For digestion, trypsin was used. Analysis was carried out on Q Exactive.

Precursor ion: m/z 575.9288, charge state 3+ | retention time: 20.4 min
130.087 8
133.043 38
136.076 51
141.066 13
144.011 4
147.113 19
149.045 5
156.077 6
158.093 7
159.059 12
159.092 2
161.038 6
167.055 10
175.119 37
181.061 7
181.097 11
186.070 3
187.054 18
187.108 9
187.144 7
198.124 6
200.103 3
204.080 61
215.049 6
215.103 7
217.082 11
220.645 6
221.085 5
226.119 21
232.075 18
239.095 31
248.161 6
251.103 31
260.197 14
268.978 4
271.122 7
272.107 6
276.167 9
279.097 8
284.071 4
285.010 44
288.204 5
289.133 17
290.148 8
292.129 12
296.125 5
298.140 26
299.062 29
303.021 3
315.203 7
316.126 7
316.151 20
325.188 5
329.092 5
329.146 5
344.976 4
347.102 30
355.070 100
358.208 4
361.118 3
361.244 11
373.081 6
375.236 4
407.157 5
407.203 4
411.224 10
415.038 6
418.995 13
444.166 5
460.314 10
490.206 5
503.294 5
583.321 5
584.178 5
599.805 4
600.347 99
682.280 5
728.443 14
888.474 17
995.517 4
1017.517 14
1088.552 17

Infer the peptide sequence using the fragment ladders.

A neutral mass of 1724.765 Da follows from the precursor at m/z 575.9288 with charge 3+.

y ladder, read from the C-terminal end, beginning with water plus a proton (19.018):
y1 175.119: +156.101 = R
y2 276.167: +101.048 = T
y3 375.236: +99.069 = V
y4 503.294: +128.058 = Q
y5 600.347: +97.053 = P
y6 728.443: +128.096 = K
y7 888.474: +160.031 = C(+57.02)
y8 1017.517: +129.043 = E
y9 1088.552: +71.035 = A
Step from the last y ion to MH+: 637.22 = an unassigned stretch

From a start of one proton (1.007), the b ions read from the N-terminal end:
b2 232.075: +231.068 = a gap that could be A + C(+57.02)
b3 347.102: +115.027 = D

Between the cleavages of b 347.102 and y 1088.552, by the precursor mass: 291.13 = a gap that could be Q + Y

These singly charged ions give only part of the sequence: <231.068>D<291.13>AEC[Carbamidomethyl]KPQVTR.

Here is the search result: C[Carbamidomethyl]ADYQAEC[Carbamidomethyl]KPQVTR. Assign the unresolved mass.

The gap of 231.068 is C[Carbamidomethyl]A, calculated 231.068.
The gap of 291.13 is YQ, calculated 291.122.
The peptide's calculated mass is 1724.761 Da.

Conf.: very high, 99%
Peak labels:
133.043	a1+
136.076	imm. Y
158.093	y1-NH3+
175.119	y1+
204.080	a2+
232.075	b2+
276.167	y2+
325.188	int(PQV)
329.092	b3-H2O+
329.146	int(QAE)
347.102	b3+
358.208	y3-NH3+
361.118	int(AEC[Carbamidomethyl])
375.236	y3+
407.157	int(DYQ)
503.294	y4+
583.321	y5-NH3+
599.805	y10-H2O++
600.347	y5+
728.443	y6+
888.474	y7+
1017.517	y8+
1088.552	y9+